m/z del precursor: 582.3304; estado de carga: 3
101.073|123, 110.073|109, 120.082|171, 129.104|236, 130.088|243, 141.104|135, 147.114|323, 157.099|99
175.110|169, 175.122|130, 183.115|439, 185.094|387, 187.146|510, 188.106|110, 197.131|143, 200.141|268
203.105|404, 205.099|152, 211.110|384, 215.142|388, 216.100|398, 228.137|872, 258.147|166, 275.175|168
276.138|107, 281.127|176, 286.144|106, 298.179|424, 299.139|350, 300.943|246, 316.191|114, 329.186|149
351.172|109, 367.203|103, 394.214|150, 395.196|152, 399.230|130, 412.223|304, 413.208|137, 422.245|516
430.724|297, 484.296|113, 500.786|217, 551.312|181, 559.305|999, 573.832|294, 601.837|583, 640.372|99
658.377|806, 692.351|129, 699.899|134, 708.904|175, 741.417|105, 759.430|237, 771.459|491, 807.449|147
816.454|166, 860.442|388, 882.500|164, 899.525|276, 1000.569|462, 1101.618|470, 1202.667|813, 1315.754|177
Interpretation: INTTITTTQLVHFQK
Conf.: almost certain, 99%
Formula: C78H129N21O24
Share of listed intensity explained: 78%
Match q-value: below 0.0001
Protein: Glycerophosphodiester phosphodiesterase (KII88_04000, A0AB35FZ69)
Observed mass: 1743.969 Da
Explained peaks: Imm-Q at 101.073, Imm-H at 110.073, Imm-F at 120.082, y1-18 at 129.104, y1-17 at 130.088, y1 at 147.114, internal-TT-28 at 175.110, internal-TT-18 at 185.094, internal-TI-28 at 187.146, internal-NT-28 at 188.106, internal-TI-18 at 197.131, a2 at 200.141, internal-TT at 203.105, b2-17 at 211.110, internal-TI at 215.142, internal-NT at 216.100, b2 at 228.137, y2-17 at 258.147, y2 at 275.175, internal-FQ at 276.138, internal-TTI-18 at 298.179, internal-TTI at 316.191, b3 at 329.186, b4-18 at 412.223, b4-17 at 413.208, y3 at 422.245, y8^2 at 500.786, y9^2 at 551.312, y4 at 559.305, y10^2 at 601.837, y5 at 658.377, y12-18^2 at 699.899, y12^2 at 708.904, y13^2 at 759.430, y6 at 771.459, y14-18^2 at 807.449, y14^2 at 816.454, y7-17 at 882.500, y7 at 899.525, y8 at 1000.569, y9 at 1101.618, y10 at 1202.667, y11 at 1315.754

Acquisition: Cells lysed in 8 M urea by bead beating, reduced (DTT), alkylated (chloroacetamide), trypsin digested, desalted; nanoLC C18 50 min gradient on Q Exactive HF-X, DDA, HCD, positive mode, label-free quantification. The sample: material: bacterial cells; medium: meat simulation medium; time: exponential growth phase. Enzyme: trypsin. Spectra were acquired by HCD fragmentation; the instrument was Q Exactive HF-X.